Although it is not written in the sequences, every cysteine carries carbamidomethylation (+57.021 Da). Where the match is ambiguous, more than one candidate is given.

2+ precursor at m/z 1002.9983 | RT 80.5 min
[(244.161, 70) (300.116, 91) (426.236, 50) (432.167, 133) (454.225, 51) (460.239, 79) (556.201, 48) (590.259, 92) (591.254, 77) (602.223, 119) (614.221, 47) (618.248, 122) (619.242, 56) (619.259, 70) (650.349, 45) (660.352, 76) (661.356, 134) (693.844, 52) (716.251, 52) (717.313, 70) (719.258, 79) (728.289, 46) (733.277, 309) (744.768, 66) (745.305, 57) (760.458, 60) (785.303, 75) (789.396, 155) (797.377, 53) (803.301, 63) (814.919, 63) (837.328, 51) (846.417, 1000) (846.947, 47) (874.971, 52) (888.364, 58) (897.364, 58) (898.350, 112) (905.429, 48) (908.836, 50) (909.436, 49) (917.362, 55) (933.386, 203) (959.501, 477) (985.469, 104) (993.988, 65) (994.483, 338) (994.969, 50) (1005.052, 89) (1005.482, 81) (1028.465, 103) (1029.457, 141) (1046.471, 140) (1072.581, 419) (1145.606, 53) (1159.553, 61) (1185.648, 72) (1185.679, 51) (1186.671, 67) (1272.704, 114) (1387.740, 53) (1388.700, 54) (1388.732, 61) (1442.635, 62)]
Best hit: TSENWDSLLLGELSDTPK
Estimated probability: 0.99
Modified residues: none
Intensity explained: 62%
Cleavages seen: 11 of 17
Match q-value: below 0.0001
Protein match: PHD finger protein 1 (PHF1, O43189)
Location: 281-298
Precursor neutral mass: 2003.982 Da
Peak identities: y2 = 244.161, y4 = 460.239, y6 = 660.352, y7 = 789.396, y8 = 846.417, y9 = 959.501, y10 = 1072.581, y11 = 1185.679, y12 = 1272.704, y13 = 1387.740, b4 = 432.167, b5 = 618.248, b6 = 733.277, b8 = 933.386, b9 = 1046.471, b10 = 1159.553, b3-18 = 300.116, b6-17 = 716.251, b9-18 = 1028.465, b9-17 = 1029.457, precursor-18^2 = 993.988, precursor-17^2 = 994.483, y13 iso1 = 1388.732

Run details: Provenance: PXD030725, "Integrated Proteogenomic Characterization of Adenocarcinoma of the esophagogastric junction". This one is from Homo sapiens. Sample conditions: material: esophagogastric junction tissue. Protease: trypsin. Data acquired on autoflex.